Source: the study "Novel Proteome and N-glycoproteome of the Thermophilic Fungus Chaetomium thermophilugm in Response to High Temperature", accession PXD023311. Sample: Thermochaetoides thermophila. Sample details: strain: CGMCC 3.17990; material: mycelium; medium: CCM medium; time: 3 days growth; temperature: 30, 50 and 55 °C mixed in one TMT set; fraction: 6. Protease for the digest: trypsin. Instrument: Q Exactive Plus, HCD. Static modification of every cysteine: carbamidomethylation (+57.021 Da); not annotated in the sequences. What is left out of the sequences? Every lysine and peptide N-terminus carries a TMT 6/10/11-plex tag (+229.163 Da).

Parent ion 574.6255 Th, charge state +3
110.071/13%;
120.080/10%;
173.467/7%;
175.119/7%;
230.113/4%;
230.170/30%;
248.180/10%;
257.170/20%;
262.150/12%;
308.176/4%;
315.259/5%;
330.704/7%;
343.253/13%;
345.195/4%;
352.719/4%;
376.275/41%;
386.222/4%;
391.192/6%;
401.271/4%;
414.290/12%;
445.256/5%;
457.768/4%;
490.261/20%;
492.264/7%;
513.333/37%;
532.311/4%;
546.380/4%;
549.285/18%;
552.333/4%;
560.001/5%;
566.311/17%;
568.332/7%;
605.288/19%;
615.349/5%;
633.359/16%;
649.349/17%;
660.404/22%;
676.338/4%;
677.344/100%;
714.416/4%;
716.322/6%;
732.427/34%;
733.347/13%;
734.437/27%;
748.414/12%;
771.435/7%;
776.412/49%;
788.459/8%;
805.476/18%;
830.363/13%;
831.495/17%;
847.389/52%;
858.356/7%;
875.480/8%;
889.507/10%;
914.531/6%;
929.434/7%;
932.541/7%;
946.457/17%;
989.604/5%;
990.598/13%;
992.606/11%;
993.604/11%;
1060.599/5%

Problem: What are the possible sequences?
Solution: DFGQVVNQDVESR
Conf.: 0.99

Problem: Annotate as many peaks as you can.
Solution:
677.344  b4
847.389  y7
776.412  b5
230.170  intact tag
490.261  y4
605.288  y5
549.285  b3
946.457  y8
649.349  a4
830.363  y7-17
733.347  y6
748.414  a5
262.150  y2
120.080  imm(F)
875.480  b6
175.119  y1
492.264  b2
929.434  y8-17
391.192  y3
716.322  y6-17
345.195  b1

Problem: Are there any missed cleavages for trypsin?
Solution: Count: 0.

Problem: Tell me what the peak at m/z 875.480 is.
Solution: m/z 875.480, ion b6, the first 6 residues (DFGQVV), charge 1+.